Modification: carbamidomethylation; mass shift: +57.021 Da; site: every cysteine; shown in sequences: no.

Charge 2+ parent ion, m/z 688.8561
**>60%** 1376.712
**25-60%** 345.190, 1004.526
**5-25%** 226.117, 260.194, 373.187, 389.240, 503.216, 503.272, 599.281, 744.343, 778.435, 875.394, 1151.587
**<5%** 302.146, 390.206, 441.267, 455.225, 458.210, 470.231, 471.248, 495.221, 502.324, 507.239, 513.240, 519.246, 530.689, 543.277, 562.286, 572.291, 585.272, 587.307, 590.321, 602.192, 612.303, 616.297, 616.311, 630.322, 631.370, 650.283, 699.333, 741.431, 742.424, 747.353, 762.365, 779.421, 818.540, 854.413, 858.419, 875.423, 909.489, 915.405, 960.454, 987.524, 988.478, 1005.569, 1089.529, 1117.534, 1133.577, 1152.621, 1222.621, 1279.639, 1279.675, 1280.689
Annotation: 260.194 = y2 +LK; 389.240 = y3 +E; 502.324 = y4 +I; 631.370 = y5 +E; 778.435 = y6 +F; 1004.526 = y8 +PE; 1151.587 = y9 +F; 1222.621 = y10 +A; 1279.639 = y11 +G; 226.117 = b3 +PGA; 373.187 = b4 +F; 470.231 = b5 +P; 599.281 = b6 +E; 875.394 = b8 +FE; 988.478 = b9 +I; 1117.534 = b10 +E; 1133.577 = y9-H2O; 345.190 = a4; 1089.529 = a10; 1376.712 = precursor; 503.216 = internal PEFE; 519.246 = internal EFEI; 616.297 = internal PEFEI
Proposed peptides:
- PGAFPEFEIELK, probability 99%
Molecular formula: C66H97N13O19
Theoretical neutral mass: 1375.7024 Da
Explained intensity: 73%
Bond coverage: 10 of 11
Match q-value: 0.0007
Precursor neutral mass: 1375.698 Da
Residues whose order the peaks leave open: L11-K12

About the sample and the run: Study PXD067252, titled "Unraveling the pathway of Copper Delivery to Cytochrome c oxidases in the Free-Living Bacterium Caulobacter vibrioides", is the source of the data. The sample under study is from Caulobacter vibrioides NA1000. Experimental condition: strain: NA1000; material: whole cells. The proteins underwent trypsin digestion. Note that the instrument was timsTOF Pro.